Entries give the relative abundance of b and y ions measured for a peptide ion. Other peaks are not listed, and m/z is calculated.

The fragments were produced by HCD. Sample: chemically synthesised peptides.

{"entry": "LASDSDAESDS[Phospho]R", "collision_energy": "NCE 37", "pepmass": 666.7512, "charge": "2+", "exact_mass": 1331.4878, "Mz": [175.1190,185.1284,272.1605,673.2189,744.2560,859.2830,946.3149,1148.3739], "int": [25,100,13,12,24,17,33,17], "ann": ["y1","b2","b3","y5","y6","y7","y8","y10"]}

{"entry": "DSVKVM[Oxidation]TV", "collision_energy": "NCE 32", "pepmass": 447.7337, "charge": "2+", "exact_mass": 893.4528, "Mz": [118.0863,203.0663,219.1339,338.6703,366.1693,430.2296,465.2378,529.2980,593.3327,676.3334,692.4011,777.3811], "int": [83,93,80,12,22,44,17,100,71,56,51,22], "ann": ["y1","b2","y2","b6++","y3","b4","y4","b5","y5","b6","y6","b7"]}

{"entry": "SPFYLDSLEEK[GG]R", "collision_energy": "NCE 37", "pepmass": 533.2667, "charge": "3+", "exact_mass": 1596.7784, "Mz": [175.1190,185.0921,332.1605,394.7167,417.2568,495.2238,546.2994,608.3079,675.3420,723.3348,788.4261,810.3668,875.4581,990.4850,1103.5691], "int": [22,21,23,2,34,18,53,10,100,15,14,8,17,22,11], "ann": ["y1","b2","b3","y5++","y2","b4","y3","b5","y4","b6","y5","b7","y6","y7","y8"]}